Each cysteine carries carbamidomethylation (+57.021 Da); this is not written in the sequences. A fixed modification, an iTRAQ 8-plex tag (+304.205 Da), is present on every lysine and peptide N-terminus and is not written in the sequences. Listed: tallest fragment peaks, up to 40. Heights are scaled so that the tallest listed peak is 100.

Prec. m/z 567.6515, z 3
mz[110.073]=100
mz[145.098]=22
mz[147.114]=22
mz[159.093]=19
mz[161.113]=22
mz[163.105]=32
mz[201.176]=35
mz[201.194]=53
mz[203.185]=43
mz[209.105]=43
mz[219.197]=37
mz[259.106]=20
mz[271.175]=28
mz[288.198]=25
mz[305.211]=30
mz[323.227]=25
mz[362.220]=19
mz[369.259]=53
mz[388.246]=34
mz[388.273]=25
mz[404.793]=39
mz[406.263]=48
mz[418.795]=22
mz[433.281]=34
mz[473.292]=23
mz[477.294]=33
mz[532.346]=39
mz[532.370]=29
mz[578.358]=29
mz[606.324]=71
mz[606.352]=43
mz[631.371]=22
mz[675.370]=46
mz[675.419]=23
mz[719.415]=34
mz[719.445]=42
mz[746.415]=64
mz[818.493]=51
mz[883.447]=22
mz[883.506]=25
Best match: TAEIVHAATTNLR - 0.99
Mods: only the fixed ones
Molecular formula: C66[13C]7H125N22[15N]O23
Theoretical neutral mass: 1699.9524 Da
Precursor mass error: -11.6 ppm
Matched intensity: 35%
Backbone bonds with an ion: 8 of 12
Organism: Rattus norvegicus
Measured neutral mass: 1699.933 Da
Residues whose order the peaks leave open: A8-N11, L12-R13
Ions assigned: 110.073 = immonium H | 746.415 = y7 | 818.493 = b5 | 406.263 = b1 | 675.370 = y6 | 606.352 = b3 | 719.415 = b4 | 477.294 = b2 | 305.211 = tag ion | 271.175 = y2-NH3 | 288.198 = y2

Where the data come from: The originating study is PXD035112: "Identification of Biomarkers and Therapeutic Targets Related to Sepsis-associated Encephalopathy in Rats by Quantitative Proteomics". Biological source: Rattus norvegicus. Sample conditions: strain: Sprague-Dawley; material: whole brain tissue; time: 24 h after surgery; mixed groups: cecal ligation and puncture sepsis and sham surgery. Protease: trypsin. MS instrument: TripleTOF 5600.